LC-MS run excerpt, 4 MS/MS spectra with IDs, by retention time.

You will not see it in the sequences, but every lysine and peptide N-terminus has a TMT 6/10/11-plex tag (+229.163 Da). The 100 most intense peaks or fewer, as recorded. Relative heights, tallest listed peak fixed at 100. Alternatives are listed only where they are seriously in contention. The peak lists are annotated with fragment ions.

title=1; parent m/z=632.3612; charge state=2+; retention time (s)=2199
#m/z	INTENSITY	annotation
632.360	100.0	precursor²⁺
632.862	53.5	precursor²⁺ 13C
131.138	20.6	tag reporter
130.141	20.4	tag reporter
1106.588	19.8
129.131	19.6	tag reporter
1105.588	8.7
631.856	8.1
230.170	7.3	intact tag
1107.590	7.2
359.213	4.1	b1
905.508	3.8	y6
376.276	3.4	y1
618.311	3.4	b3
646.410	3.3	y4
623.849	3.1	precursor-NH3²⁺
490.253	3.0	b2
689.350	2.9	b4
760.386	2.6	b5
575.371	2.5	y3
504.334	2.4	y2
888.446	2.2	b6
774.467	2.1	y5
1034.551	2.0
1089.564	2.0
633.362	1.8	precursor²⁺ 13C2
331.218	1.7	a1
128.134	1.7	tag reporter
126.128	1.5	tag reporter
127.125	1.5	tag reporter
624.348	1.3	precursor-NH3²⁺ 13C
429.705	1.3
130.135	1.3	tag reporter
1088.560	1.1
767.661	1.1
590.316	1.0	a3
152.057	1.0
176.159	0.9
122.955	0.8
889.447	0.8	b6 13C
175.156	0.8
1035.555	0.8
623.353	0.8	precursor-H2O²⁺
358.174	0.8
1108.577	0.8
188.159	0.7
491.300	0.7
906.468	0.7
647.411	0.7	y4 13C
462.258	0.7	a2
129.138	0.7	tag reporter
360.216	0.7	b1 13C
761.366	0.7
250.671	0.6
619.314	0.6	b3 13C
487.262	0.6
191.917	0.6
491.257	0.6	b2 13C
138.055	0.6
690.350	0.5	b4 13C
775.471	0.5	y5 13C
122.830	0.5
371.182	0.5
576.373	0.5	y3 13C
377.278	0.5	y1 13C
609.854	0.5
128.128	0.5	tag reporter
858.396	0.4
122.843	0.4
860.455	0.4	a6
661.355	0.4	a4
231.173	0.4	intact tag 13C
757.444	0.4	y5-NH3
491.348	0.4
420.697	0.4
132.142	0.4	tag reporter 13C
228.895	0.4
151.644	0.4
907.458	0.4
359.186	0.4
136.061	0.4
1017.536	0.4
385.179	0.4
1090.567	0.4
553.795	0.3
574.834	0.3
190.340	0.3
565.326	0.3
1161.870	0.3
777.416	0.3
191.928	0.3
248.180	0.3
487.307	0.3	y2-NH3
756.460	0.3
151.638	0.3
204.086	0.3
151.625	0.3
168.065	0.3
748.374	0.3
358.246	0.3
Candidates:
1. EMQAAQK (0.99)
Molecular formula: C48[13C]8H96N12[15N]2O16S
Precursor mass error: +1.6 ppm
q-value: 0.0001

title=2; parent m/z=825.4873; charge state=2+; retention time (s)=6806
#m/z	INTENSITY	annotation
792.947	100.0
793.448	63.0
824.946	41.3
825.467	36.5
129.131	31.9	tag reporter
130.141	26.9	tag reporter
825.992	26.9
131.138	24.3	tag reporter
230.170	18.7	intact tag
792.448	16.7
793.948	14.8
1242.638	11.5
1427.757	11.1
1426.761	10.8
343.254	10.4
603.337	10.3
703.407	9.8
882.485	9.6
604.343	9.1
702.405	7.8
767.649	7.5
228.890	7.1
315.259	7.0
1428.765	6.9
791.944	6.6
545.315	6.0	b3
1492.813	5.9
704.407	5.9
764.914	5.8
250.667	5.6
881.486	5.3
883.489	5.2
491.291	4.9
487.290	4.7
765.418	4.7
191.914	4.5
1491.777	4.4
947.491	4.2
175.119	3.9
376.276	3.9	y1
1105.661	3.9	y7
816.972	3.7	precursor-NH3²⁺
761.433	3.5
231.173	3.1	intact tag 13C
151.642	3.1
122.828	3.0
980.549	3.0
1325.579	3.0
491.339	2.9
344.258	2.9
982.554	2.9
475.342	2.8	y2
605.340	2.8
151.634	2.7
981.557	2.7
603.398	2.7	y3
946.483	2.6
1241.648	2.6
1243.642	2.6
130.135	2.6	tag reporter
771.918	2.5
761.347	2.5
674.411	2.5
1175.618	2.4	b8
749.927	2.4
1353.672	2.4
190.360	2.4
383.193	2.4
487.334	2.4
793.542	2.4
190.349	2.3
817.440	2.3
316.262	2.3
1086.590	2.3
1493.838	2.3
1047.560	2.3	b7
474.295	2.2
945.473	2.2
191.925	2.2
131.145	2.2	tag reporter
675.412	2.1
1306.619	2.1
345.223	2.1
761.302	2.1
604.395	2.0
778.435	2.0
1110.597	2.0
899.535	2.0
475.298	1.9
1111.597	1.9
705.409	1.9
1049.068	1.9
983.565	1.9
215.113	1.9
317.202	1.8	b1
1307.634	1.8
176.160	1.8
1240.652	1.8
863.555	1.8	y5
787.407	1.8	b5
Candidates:
1. SIDQNFLQVK (0.90)
Molecular formula: C69[13C]8H126N16[15N]2O21
Precursor mass error: +2.8 ppm
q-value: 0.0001
Likely also present: IMEVPVGEAM(+15.99)IGR, 2+, precursor 823.95. Ions: y1 175.119, y3 345.223, b2 474.295, b3 603.337, b4 702.405, y9 945.473

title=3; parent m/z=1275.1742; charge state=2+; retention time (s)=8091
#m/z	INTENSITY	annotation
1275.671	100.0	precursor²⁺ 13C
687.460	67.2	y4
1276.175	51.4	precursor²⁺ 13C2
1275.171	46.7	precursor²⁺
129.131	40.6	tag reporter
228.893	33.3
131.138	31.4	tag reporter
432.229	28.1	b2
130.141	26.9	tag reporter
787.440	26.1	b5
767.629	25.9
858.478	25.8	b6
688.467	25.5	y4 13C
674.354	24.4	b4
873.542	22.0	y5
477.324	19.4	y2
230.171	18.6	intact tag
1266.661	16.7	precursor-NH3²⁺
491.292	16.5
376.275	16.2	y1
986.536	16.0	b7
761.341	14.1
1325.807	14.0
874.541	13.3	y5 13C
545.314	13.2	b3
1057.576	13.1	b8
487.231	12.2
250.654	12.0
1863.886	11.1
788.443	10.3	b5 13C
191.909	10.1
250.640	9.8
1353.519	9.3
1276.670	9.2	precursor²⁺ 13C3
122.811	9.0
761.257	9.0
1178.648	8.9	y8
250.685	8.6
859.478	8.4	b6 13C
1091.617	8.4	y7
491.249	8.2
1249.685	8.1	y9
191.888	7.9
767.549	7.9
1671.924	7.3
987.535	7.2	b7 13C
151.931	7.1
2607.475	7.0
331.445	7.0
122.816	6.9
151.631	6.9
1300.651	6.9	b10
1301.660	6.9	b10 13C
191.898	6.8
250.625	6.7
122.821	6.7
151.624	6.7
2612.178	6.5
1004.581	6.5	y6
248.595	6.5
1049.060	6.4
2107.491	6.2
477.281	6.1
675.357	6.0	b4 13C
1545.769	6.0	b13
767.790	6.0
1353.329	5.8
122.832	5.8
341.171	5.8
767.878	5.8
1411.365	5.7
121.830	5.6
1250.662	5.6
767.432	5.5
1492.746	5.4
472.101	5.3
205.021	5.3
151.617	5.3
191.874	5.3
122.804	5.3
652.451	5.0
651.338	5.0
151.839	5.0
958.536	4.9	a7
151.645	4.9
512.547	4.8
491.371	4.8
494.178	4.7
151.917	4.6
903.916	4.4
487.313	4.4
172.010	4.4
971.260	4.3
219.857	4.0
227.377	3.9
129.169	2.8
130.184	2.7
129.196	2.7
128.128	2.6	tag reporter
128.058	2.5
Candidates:
1. SDIEIAQANEASSMWPITK (0.99)
Molecular formula: C106[13C]8H183N25[15N]2O36S
Precursor mass error: +3.5 ppm
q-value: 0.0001

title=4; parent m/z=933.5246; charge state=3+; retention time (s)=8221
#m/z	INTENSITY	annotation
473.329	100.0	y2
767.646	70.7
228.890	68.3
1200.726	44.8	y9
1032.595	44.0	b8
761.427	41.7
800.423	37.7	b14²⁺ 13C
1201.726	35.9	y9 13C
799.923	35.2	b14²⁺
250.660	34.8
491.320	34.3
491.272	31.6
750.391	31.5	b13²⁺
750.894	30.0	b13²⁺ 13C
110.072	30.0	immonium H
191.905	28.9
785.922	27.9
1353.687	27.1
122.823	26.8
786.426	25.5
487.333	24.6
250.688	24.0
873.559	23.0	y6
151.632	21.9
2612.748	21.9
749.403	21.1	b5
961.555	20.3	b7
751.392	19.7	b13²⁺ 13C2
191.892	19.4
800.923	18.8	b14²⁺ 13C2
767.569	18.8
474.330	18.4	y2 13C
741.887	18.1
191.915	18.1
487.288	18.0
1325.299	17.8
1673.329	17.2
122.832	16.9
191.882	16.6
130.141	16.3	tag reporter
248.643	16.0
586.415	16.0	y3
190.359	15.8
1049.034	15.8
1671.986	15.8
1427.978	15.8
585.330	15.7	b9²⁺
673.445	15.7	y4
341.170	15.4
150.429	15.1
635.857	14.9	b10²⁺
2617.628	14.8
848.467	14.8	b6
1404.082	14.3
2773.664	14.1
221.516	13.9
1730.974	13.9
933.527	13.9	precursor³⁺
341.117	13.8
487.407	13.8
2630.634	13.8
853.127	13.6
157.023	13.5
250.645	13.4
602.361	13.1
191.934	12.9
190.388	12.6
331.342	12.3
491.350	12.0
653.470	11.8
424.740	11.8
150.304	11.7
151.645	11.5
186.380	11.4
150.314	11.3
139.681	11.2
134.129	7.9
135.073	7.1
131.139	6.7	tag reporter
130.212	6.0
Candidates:
1. AYEGVVLAHTDGGVPVMTVSIPK (0.99)
Molecular formula: C121[13C]8H210N28[15N]2O36S
Precursor mass error: +2.4 ppm
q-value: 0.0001

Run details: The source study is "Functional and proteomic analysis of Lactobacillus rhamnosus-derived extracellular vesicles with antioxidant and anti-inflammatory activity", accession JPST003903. Taxon: Lacticaseibacillus rhamnosus. The study compares the proteomes of naturally secreted extracellular vesicles (EVs) and artificially generated cell-derived vesicles (CDVs) from a water kefir isolate of Lactobacillus rhamnosus. The vesicle types were also compared in antioxidant and anti-inflammatory cell assays. Six samples were TMT 6-plex labelled and pooled into one LC-MS/MS run. The sample: strain: BS-Pro-8 (KCTC 15876BP); material: bacterial vesicles (extracellular vesicles and cell-derived vesicles, pooled); method: TMT 6-plex, nano-LC C18, Orbitrap Exploris 480; tmt channels: extracellular vesicles and cell-derived vesicles. Protein cleavage by trypsin. Ions fragmented via HCD.